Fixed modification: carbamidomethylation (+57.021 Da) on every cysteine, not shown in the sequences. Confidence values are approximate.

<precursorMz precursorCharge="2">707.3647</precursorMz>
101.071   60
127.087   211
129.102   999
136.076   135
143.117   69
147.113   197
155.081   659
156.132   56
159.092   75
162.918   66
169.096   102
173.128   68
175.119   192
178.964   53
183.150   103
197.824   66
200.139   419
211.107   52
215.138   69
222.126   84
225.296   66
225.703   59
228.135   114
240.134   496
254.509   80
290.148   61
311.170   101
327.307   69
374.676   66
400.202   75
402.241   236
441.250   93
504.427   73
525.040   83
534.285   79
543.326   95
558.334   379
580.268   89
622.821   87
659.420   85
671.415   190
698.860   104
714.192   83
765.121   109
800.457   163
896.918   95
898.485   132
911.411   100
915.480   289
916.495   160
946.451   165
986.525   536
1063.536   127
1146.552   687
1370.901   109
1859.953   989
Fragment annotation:
| m/z | ion |
|---|---|
| 127.087 | a2 |
| 155.081 | b2 |
| 175.119 | y1 |
| 402.241 | y3 |
| 558.334 | y5 |
| 671.415 | y6 |
| 800.457 | y7 |
| 915.480 | y8 |
| 986.525 | y9 |
| 1146.552 | y10 |
Call: GPICADEIGVNLR
Estimated confidence: confident
Formula: C59H100N18O20S | Explained intensity: 35% | Cleavages seen: 9 of 12 | Observed mass: 1412.715 Da | Stretches of unproven order: G1-P2, G9-V10, N11-L12

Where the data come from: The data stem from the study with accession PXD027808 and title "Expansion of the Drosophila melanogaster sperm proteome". Origin (species): Drosophila melanogaster. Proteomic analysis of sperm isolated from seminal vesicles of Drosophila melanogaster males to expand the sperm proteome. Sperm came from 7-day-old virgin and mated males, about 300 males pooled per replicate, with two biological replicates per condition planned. Recorded for this sample: strain: w1118; material: sperm from seminal vesicles; time: 7 days old; medium: cornmeal medium. Peptides were generated by digestion with trypsin. Spectra from Q Exactive.